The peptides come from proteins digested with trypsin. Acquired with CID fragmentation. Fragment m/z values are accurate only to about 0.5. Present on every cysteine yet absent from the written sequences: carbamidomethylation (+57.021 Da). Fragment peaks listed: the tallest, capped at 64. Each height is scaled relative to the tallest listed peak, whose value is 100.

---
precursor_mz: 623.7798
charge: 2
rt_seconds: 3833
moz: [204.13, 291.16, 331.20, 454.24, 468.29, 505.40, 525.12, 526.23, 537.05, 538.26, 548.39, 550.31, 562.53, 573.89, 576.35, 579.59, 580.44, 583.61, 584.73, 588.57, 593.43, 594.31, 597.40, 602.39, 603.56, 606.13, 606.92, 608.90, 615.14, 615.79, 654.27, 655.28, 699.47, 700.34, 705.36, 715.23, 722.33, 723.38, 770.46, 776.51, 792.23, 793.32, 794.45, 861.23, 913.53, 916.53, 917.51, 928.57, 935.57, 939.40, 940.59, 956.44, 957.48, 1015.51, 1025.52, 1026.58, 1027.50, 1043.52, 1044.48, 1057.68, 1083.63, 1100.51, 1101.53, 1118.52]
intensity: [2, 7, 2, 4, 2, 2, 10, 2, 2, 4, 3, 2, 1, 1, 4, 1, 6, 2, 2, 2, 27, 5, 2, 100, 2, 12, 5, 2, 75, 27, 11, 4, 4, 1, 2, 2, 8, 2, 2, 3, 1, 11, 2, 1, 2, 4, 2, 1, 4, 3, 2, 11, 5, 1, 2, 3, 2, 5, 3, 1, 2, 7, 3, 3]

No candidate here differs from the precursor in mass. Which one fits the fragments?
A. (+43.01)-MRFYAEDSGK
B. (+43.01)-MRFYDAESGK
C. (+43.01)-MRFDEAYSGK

(+43.01)-MRFDEAYSGK, option C. Matched b and y ions: 10 for A, 10 for B and 15 for C.

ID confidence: 0.90
Fragment assignments: y2 = 204.13; y3 = 291.16; y4 = 454.24; y5 = 525.12; y5 iso1 = 526.23; b4-NH3 = 576.35; b4 = 593.43; b4 iso1 = 594.31; p-H2O^2 = 615.14; y6 = 654.27; y6 iso1 = 655.28; b5 = 722.33; b5 iso1 = 723.38; b6 = 793.32; b6 iso1 = 794.45; y8 = 916.53; y8 iso1 = 917.51; b7-NH3 = 939.40; b7-NH3 iso1 = 940.59; b7 = 956.44; b7 iso1 = 957.48; b8-NH3 = 1026.58; b8-NH3 iso1 = 1027.50; b8 = 1043.52; b8 iso1 = 1044.48; b9 = 1100.51; b9 iso1 = 1101.53